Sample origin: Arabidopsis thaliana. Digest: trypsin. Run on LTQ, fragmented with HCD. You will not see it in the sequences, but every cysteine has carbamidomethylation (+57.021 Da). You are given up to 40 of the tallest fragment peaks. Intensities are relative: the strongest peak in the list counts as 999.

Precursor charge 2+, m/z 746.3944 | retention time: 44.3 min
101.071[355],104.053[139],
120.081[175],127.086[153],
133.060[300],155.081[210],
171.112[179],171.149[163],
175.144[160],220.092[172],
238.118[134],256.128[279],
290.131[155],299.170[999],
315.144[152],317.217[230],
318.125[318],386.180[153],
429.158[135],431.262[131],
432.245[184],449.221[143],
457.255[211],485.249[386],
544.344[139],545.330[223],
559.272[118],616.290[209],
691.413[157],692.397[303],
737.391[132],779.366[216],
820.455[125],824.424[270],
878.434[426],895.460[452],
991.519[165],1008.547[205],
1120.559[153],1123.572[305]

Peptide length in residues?
Its length is 14 residues.

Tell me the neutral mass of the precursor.
The neutral mass is 1490.774 Da, from (m/z − 1.00728) × 2.

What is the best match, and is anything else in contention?
GPTLDIASSLYQAR
Probability correct: 0.99

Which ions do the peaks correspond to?
m/z 101.071: Q immonium
m/z 127.086: a2
m/z 155.081: b2
m/z 238.118: b3-18
m/z 256.128: b3
m/z 737.391: y6
m/z 824.424: y7
m/z 878.434: y8-17
m/z 895.460: y8
m/z 991.519: y9-17
m/z 1008.547: y9
m/z 1123.572: y10